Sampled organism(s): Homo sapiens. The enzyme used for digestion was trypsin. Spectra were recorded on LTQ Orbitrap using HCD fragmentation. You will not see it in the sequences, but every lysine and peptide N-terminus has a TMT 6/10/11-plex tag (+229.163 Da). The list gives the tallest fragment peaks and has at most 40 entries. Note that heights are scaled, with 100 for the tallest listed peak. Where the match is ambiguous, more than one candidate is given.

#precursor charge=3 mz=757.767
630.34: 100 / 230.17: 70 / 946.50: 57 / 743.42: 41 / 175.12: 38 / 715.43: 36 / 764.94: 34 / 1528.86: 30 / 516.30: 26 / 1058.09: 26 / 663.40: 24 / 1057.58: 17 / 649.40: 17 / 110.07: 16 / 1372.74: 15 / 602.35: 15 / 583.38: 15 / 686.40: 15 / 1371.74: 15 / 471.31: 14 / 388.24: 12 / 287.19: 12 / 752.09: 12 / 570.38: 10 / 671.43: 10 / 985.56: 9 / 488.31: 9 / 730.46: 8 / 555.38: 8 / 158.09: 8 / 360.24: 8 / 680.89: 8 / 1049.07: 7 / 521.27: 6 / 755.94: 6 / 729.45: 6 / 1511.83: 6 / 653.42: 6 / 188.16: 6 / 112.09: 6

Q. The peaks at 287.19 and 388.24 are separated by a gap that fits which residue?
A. That is a gap of 101.05, so it matches threonine (T) (residue mass 101.05).

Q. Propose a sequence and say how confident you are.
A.
- GTQNIPAGKPSLQTSSAR, 0.99

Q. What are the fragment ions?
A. 112.09 is imm. R-NH3, 158.09 is y1-NH3+, 175.12 is y1+, 230.17 is intact tag, 287.19 is b1+, 360.24 is a2+, 388.24 is b2+, 488.31 is a3+, 516.30 is b3+, 521.27 is y5+, 583.38 is internal PAGK, 602.35 is a4+, 630.34 is b4+, 663.40 is b9++, 680.89 is y11++, 715.43 is a5+, 743.42 is b5+, 752.09 is parent-NH3+++, 764.94 is y13++, 946.50 is y9+, 1511.83 is y13-NH3+, 1528.86 is y13+